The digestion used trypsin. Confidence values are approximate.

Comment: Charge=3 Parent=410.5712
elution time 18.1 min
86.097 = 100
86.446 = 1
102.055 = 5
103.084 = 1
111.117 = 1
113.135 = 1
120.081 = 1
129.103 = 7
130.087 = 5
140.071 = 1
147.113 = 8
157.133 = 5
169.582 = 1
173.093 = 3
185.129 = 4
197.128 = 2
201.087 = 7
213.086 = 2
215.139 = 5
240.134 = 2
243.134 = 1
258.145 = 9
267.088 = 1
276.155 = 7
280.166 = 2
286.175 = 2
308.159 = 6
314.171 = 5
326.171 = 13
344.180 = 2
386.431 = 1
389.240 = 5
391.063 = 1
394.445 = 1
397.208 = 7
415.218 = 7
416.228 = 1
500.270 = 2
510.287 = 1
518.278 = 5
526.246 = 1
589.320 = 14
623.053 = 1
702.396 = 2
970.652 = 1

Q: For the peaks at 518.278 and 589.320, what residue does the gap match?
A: Gap 71.042: alanine (A), residue mass 71.037.

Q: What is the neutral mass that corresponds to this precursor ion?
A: From (m/z − 1.00728) × 3 we get 1228.692 Da.

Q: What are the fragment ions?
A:
ion	m/z
immonium L/I	86.097
a1	102.055
y1-H2O	129.103
y1-NH3	130.087
y1	147.113
int. LA-CO	157.133
int. AE-CO	173.093
int. LA	185.129
int. TL-H2O	197.128
int. AE	201.087
b2-H2O	213.086
int. TL	215.139
int. EI	243.134
y2-H2O	258.145
y2	276.155
int. TLA	286.175
int. IAE	314.171
b3-H2O	326.171
b3	344.180
y3	389.240
b4-H2O	397.208
b4	415.218
y4-H2O	500.270
b5-H2O	510.287
y4	518.278
y5	589.320
y6	702.396

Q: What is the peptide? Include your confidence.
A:
- ETLALIAEIEK (high)

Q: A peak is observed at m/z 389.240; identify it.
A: mz=389.240; ion=y3; description=the last 3 residues (IEK), charge 1+

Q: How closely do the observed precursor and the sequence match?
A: By calculation the m/z is 410.5711, which means an error of +0.2 ppm.